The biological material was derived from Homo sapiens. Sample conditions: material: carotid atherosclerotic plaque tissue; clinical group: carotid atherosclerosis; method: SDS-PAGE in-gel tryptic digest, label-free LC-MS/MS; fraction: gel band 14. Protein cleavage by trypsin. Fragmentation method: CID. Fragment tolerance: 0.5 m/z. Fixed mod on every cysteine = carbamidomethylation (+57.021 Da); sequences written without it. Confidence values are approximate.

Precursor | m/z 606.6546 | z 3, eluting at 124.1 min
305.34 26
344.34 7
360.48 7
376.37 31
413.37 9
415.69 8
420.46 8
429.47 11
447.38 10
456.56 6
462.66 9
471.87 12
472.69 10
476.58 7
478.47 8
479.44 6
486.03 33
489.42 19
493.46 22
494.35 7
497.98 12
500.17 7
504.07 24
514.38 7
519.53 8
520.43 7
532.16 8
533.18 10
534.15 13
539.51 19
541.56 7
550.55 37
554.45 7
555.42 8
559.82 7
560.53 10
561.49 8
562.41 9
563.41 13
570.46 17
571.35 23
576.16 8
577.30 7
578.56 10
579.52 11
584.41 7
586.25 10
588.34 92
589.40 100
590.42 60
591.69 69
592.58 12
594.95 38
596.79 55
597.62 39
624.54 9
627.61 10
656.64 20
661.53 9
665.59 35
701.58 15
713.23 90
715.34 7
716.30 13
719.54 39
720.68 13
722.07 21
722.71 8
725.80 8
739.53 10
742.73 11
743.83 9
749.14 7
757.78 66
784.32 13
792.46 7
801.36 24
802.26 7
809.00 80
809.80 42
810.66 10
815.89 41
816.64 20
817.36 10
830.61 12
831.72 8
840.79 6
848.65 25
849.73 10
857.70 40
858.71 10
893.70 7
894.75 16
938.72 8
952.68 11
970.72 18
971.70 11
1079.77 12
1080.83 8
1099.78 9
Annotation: y_3 (305.34); y_7²⁺ (360.48); y_4 (376.37); b_3 (413.37); b_7²⁺ (429.47); b_8²⁺ (486.03); y_5 (489.42); b_4 (514.38); b_9²⁺ (550.55); y_11²⁺ (596.79); b_11-H2O²⁺ (656.64); b_11²⁺ (665.59); y_7 (719.54); y_7+i (720.68); b_12²⁺ (722.07); b_13²⁺ (757.78); y_8 (848.65); y_8+i (849.73); b_7 (857.70); b_7+i (858.71); b_8 (970.72); b_8+i (971.70)
Suggested sequence: LEK[+42.0106]TIDDLEETLASAK
Posterior probability: 80%
Other candidates: something else (20%)
Neutral mass: 1816.942 Da